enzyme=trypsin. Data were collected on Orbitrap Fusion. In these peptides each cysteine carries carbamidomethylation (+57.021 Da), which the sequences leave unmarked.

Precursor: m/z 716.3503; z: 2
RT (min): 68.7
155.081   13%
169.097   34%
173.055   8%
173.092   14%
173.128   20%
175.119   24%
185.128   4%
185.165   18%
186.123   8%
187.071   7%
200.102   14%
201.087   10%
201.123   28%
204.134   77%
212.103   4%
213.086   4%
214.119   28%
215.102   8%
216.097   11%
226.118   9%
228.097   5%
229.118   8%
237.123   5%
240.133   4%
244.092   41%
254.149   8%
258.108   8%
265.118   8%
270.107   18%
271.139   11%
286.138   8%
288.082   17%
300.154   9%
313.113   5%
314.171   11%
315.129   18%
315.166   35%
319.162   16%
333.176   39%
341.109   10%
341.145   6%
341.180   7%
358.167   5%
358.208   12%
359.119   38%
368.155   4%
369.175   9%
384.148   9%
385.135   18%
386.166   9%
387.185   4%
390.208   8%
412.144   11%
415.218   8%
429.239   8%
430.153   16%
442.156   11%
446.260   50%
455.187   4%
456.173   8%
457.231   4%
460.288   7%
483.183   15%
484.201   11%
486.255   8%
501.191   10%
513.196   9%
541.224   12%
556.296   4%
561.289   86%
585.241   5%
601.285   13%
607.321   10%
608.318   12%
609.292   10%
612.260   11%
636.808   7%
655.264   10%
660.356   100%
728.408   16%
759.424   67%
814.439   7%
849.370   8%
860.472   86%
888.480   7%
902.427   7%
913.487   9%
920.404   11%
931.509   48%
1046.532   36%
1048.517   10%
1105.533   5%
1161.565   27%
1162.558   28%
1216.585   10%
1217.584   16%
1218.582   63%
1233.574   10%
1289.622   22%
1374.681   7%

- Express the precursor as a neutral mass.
  1430.686 Da. Working: subtract the proton mass 1.00728 from the m/z, then multiply by 2.

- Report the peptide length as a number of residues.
  15 amino acid residues.

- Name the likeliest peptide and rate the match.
  AAAGDDATVVDLEGK [high]

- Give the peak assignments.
    204.134 y2
  333.176 y3
  446.260 y4
  561.289 y5
  660.356 y6
  759.424 y7
  860.472 y8
  931.509 y9
  1046.532 y10
  1161.565 y11
  1218.582 y12
  1289.622 y13
  214.119 b3
  271.139 b4
  386.166 b5
  501.191 b6
  315.166 y3-H2O
  429.239 y4-NH3
  601.285 y12-NH3^2
  368.155 b5-H2O
  483.183 b6-H2O
  655.264 b8-H2O
  186.123 a3
  155.081 int. AT-H2O
  173.055 int. GD
  173.092 int. AT
  173.128 int. TV-CO
  187.071 int. DA
  200.102 int. AAG
  201.123 int. TV
  215.102 int. VD
  229.118 int. DL
  244.092 int. AGD
  288.082 int. GDD
  300.154 int. LEG
  314.171 int. VVD
  315.129 int. AAGD
  359.119 int. AGDD
  387.185 int. DATV
  415.218 int. TVVD
  457.231 int. VDLE

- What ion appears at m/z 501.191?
  Peak m/z 501.191 -> b6: the first 6 residues (AAAGDD), charge 1+.

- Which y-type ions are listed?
  y2, y3, y4, y5, y6, y7, y8, y9, y10, y11, y12 and y13.

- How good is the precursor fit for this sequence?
  -2.0 ppm, based on a calculated m/z of 716.3517.